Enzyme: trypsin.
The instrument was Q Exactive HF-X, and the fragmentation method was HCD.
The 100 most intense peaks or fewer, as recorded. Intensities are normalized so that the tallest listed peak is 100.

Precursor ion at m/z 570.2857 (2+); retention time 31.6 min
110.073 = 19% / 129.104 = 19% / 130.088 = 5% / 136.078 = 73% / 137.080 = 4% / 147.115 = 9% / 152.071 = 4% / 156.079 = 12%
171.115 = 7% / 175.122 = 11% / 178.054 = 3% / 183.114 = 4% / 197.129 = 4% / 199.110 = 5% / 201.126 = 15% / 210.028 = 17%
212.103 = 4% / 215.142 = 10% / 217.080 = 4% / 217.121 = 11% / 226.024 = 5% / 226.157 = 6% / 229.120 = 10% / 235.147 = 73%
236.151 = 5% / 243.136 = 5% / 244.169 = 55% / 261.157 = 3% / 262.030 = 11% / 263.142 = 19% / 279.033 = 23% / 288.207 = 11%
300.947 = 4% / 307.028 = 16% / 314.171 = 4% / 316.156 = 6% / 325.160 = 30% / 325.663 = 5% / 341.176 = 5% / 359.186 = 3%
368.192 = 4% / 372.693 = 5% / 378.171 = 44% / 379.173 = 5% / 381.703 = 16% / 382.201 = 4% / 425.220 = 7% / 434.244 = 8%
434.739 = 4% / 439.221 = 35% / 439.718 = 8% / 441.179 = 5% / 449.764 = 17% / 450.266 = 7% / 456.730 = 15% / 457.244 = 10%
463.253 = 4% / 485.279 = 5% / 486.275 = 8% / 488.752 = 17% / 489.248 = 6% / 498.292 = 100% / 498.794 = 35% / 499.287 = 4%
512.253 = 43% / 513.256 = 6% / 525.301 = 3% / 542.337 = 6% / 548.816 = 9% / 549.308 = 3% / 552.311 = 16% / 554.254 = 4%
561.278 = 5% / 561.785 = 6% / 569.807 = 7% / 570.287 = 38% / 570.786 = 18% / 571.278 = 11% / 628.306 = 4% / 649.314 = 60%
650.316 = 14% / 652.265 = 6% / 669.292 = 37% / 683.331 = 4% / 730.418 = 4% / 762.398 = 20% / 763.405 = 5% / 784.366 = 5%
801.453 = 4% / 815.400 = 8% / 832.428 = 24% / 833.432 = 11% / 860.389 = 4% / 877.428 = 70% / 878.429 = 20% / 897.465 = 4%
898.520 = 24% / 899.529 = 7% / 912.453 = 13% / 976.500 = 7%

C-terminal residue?
R, arginine.

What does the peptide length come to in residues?
Peptide length = 9 residues.

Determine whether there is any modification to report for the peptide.
No modifications to list.

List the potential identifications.
YVDIHSSYR - 99%

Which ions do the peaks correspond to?
imm(H) (110.07) | imm(Y) (136.08) | imm(Y) iso1 (137.08) | y1 (175.12) | internal DI-CO (201.13) | internal DI (229.12) | a2 (235.15) | a2 iso1 (236.15) | b2 (263.14) | y5-H2O++ (316.16) | y5++ (325.16) | y5++ iso1 (325.66) | b3 (378.17) | b3 iso1 (379.17) | y6++ (381.70) | y6++ iso1 (382.20) | y3 (425.22) | y7++ (439.22) | y8++ (488.75) | y4 (512.25) | y4 iso1 (513.26) | precursor-H2O++ (561.28) | precursor-H2O++ iso1 (561.79) | precursor++ (570.29) | precursor++ iso1 (570.79) | y5 (649.31) | y5 iso1 (650.32) | y6 (762.40) | y6 iso1 (763.41) | b7-H2O (784.37) | y7 (877.43) | y7 iso1 (878.43) | y8 (976.50)